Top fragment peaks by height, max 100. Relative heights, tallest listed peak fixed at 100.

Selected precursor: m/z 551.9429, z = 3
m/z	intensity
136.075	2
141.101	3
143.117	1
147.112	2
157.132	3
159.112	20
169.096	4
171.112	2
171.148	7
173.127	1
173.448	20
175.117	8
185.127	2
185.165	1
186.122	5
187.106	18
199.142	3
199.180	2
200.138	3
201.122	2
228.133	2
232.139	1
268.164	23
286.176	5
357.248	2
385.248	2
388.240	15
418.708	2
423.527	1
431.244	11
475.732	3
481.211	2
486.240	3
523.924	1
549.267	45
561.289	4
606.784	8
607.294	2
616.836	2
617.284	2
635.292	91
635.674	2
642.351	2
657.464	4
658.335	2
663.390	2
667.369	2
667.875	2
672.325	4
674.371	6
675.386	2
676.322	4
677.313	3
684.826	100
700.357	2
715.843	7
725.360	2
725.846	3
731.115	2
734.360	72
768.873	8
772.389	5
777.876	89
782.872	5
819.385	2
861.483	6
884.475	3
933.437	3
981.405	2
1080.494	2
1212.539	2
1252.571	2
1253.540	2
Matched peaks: 175.117 (y1); 388.240 (y3); 418.708 (y6(2+)); 475.732 (y7(2+)); 549.267 (y8(2+)); 1212.539 (y9); 606.784 (y9(2+)); 635.292 (y10(2+)); 684.826 (y11(2+)); 734.360 (y12(2+)); 777.876 (y13(2+)); 187.106 (b2); 286.176 (b3); 385.248 (b4); 486.240 (y4-17); 672.325 (y5-17); 819.385 (y6-17); 933.437 (y7-17); 1080.494 (y8-17); 676.322 (y11-17(2+)); 725.360 (y12-18(2+)); 725.846 (y12-17(2+)); 768.873 (y13-18(2+)); 169.096 (b2-18); 268.164 (b3-18); 159.112 (a2); 357.248 (a4); 171.148 (internal VV-28); 199.142 (internal VV)
Peptide: VSVVGDFNFWDGRR
Posterior probability: 0.99
Mods: none | Elemental formula: C75H108N22O21 | Theoretical neutral mass: 1652.8059 Da | Precursor error: +0.6 ppm | Intensity explained: 79% | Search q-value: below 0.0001 | Taxon: Enterocloster citroniae

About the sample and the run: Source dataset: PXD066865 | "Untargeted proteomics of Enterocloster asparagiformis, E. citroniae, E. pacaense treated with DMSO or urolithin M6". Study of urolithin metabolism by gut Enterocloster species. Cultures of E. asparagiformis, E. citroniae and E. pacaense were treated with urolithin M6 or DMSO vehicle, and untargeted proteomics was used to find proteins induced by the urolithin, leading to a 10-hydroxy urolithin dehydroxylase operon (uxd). The sample: material: cell lysate; treatment: vehicle (DMSO); time: 4 h. The proteins underwent trypsin digestion. Acquired on Orbitrap Fusion.